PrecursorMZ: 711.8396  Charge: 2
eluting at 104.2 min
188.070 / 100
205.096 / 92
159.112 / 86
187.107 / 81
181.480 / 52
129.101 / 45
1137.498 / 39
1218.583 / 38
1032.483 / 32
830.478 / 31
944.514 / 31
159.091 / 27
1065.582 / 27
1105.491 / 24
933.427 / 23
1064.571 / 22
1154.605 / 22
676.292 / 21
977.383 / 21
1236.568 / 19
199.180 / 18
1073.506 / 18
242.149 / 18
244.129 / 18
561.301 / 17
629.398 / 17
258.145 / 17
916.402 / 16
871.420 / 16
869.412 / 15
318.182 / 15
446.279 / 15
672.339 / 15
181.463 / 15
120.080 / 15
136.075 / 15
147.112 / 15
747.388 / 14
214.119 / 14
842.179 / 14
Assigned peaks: 205.096 y1 +W; 318.182 y2 +I; 446.279 y3 +K; 561.301 y4 +D; 747.388 y5 +W; 1137.498 y8 +NM[Oxidation]E; 1236.568 y9 +V; 187.107 b2 +SV; 676.292 b6; 1105.491 b9 +WDK; 1218.583 b10 +I; 1073.506 y8-64; 159.112 a2; 214.119 internal VN; 244.129 internal DK; 159.091 imm(W)
Candidate sequences:
#1 SVVNM[Oxidation]EWDKIW	confident
Chemical formula: C65H95N15O19S | Precursor error: -0.2 ppm | Share of listed intensity explained: 47% | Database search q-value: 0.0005 | Termini: one end was not made by the enzyme | Residues the ladder does not order: S1-V2, N4-E6

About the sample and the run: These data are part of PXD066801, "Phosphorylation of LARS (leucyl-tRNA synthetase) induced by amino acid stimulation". Sample from Homo sapiens. The enzyme used for digestion was trypsin. Instrument used: Orbitrap Eclipse.